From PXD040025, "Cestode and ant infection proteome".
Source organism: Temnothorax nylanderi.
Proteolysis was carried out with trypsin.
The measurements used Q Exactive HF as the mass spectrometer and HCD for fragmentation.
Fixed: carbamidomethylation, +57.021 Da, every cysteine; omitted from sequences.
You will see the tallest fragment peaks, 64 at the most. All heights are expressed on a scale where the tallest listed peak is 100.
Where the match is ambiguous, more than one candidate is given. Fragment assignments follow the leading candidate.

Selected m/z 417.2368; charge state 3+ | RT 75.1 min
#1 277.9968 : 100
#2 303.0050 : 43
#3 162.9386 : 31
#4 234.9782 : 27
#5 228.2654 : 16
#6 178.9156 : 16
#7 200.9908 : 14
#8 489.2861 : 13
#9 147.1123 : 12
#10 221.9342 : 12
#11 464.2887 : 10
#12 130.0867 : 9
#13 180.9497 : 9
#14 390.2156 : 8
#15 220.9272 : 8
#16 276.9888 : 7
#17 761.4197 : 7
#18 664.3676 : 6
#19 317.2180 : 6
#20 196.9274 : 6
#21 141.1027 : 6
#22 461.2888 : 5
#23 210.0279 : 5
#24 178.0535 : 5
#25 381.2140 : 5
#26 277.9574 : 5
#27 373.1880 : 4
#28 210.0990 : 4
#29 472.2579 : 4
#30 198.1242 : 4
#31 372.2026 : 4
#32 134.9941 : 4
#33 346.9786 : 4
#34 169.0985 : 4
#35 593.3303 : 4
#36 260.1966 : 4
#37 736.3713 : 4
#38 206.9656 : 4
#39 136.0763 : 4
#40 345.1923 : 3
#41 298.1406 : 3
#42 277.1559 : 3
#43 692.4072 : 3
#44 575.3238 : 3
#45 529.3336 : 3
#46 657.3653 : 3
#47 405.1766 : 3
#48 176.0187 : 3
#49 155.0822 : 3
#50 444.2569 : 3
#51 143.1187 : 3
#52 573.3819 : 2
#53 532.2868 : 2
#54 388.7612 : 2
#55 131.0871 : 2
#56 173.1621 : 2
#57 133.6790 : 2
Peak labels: 147.11 = y(1) +K, 260.20 = y(2) +L, 317.22 = y(3) +G, 464.29 = y(4) +F, 593.33 = y(5) +E, 664.37 = y(6) +A, 761.42 = y(7) +P, 381.21 = y(7)^2, 390.22 = b(3) +KFN, 489.29 = b(4) +V, 657.37 = b(6) +PA, 130.09 = y(1)-NH3, 575.32 = y(5)-H2O, 372.20 = b(3)-H2O, 373.19 = b(3)-NH3, 472.26 = b(4)-NH3, 461.29 = a(4), 298.14 = internal PAE, 405.18 = internal AEFG
Candidate peptides:
* KFNVPAEFGLK (99%)
Elemental formula: C60H92N14O15
Monoisotopic mass: 1248.6867 Da
Intensity explained: 23%
Bond coverage: 8 of 10
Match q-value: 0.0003